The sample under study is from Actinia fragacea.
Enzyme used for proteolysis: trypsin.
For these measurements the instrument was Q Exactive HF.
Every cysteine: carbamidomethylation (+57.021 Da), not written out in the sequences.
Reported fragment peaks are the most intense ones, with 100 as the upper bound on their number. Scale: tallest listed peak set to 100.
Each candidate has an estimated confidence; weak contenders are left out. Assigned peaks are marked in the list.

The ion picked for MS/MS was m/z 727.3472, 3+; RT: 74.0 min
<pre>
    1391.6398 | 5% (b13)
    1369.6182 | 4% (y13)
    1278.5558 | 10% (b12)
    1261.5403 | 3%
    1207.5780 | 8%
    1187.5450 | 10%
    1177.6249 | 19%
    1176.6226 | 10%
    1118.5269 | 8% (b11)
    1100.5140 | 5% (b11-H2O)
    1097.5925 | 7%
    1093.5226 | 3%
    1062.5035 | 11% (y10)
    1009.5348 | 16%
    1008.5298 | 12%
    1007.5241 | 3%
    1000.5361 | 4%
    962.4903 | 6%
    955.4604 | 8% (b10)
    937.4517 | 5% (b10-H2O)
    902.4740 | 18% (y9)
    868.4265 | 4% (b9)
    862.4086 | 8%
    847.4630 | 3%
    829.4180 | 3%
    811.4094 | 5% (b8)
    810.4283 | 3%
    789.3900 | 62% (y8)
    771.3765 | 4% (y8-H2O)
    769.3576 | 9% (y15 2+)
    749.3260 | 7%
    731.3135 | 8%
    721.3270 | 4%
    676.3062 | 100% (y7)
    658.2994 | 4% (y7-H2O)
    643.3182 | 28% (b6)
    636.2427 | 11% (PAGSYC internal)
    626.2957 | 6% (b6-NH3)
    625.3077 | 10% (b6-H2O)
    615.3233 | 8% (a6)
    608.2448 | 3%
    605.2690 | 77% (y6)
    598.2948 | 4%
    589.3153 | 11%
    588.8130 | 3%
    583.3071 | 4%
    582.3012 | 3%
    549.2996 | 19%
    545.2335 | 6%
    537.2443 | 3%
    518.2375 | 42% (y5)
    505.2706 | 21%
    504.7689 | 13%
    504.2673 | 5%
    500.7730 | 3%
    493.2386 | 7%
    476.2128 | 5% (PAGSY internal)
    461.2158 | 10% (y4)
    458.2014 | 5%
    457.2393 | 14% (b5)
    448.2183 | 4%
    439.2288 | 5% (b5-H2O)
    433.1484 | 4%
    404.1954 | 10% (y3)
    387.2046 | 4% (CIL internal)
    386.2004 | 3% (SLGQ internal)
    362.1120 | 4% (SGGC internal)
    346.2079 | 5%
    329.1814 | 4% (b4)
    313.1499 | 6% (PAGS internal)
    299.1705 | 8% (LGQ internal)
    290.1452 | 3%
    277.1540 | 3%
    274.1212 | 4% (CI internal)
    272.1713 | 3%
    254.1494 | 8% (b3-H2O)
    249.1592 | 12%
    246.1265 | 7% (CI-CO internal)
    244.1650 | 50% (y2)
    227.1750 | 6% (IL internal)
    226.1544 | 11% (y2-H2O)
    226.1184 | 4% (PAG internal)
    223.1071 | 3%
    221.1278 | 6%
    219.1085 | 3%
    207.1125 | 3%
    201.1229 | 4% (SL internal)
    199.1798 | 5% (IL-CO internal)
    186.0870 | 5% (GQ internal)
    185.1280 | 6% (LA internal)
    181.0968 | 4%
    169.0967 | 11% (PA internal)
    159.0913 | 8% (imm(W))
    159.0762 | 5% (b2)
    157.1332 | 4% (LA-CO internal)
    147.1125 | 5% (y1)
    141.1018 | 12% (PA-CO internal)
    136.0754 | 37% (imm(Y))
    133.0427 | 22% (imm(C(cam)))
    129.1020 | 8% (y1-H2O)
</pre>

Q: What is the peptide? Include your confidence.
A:
- ASLGQWPAGSYCILASGGCPK (0.99)

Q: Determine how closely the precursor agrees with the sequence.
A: Computed m/z 727.3470, giving +0.3 ppm error.

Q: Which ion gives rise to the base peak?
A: The peak at m/z 676.3062 belongs to y7, i.e. the last 7 residues (ASGGCPK), charge 1+.